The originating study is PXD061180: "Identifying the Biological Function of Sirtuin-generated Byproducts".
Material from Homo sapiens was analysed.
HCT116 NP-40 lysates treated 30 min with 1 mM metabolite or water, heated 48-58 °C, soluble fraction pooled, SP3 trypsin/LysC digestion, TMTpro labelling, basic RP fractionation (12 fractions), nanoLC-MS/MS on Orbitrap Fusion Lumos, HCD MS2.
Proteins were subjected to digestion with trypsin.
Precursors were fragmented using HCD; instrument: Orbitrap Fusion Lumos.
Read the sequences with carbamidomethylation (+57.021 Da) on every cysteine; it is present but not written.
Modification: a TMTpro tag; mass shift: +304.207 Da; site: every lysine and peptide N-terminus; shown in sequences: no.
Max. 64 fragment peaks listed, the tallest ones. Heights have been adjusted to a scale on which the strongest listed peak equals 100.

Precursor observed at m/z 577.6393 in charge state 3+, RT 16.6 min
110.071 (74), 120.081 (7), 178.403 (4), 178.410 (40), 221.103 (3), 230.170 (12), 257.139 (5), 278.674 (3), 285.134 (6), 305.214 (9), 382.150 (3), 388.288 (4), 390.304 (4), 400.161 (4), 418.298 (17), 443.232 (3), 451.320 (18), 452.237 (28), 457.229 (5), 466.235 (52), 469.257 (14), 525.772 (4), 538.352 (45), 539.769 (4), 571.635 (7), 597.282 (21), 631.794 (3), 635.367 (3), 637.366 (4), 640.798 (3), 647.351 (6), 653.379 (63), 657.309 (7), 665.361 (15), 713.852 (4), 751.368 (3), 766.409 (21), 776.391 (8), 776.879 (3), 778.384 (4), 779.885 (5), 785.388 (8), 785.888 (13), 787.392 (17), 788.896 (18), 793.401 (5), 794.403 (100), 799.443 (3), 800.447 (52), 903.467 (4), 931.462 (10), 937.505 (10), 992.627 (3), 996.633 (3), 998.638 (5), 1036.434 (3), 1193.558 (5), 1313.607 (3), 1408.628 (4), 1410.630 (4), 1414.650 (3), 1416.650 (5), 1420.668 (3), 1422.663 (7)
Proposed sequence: ICSEHFDSK (0.99)
PTMs: only the fixed ones
Formula: C63[13C]14H121N15[15N]4O23S
Explained intensity: 73%
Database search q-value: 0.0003
Precursor neutral mass: 1729.896 Da
Specificity: one end was not made by the enzyme
Order taken from the database: C2-S3
Fragment assignments:
Imm-H: 110.07
Imm-F: 120.08
int. HF-CO: 257.14
int. HF: 285.13
tag ion: 305.21
a1: 390.30
int. HFD: 400.16
b1: 418.30
y1: 451.32
b5-H2O++: 457.23
b5++: 466.24
y5++: 469.26
y2: 538.35
b6++: 539.77
prec-H2O+++: 571.64
b7++: 597.28
b8-H2O++: 631.79
y3-H2O: 635.37
a3: 637.37
b8++: 640.80
b3-H2O: 647.35
y3: 653.38
y8++: 657.31
b3: 665.36
a4: 766.41
b4-H2O: 776.39
b4: 794.40
y4: 800.45
a5: 903.47
b5: 931.46
y5: 937.51
b7: 1193.56
y8: 1313.61